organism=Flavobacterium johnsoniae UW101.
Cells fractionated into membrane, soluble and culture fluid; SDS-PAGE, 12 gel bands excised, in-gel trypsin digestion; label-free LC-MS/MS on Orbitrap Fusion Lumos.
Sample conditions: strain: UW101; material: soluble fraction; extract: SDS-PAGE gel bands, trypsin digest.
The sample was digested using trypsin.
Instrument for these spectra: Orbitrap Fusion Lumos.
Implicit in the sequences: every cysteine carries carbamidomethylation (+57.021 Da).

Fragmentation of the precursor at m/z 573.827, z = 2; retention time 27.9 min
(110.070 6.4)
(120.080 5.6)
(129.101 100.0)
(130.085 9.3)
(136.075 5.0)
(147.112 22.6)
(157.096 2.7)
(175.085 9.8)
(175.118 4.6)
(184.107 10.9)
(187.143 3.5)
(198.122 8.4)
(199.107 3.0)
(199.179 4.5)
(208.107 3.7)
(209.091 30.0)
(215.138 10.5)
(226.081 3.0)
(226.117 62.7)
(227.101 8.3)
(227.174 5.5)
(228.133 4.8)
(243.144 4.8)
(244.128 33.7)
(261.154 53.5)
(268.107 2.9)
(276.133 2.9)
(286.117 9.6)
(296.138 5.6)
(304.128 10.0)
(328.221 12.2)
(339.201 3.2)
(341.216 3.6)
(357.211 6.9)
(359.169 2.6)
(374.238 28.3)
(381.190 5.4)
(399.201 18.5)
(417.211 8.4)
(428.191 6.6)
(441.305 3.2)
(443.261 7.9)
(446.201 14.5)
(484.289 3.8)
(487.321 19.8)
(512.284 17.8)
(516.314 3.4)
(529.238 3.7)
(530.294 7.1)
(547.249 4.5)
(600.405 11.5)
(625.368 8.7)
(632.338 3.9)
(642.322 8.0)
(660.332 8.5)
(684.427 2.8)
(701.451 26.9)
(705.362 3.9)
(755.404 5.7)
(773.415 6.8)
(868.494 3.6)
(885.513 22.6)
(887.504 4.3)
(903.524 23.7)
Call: DKW(ox)TIIINK (prob. 90%)
Calculated mass: 1145.6445 Da
Matched intensity: 80%
Backbone bonds with an ion: 8 of 8
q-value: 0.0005
Protein: DUF2911 domain-containing protein (Fjoh_4199, A5FC63)
Neutral mass: 1145.639 Da
Fragment matches:
129.101	y1-18
226.117	b2-18
261.154	y2
244.128	b2
374.238	y3
701.451	y6
903.524	y7
147.112	y1
885.513	y7-18
487.321	y4
399.201	int(W(ox)TI-18)
446.201	b3
328.221	int(TII)
600.405	y5
215.138	int(TI)
304.128	int(W(ox)T)
286.117	int(W(ox)T-18)
130.085	y1-17
660.332	b5
417.211	int(W(ox)TI)
227.101	b2-17
642.322	b5-18
443.261	y7-18(2+)
530.294	int(W(ox)TII)
357.211	y3-17
773.415	b6
428.191	b3-18
755.404	b6-18
227.174	int(II)
228.133	int(IN)
243.144	y2-18
547.249	b4
199.179	int(II-28)
632.338	a5
529.238	b4-18
341.216	int(IIN)
868.494	b7-18
187.143	int(TI-28)
516.314	y8(2+)
441.305	int(TIII)
276.133	int(W(ox)T-28)
684.427	y6-17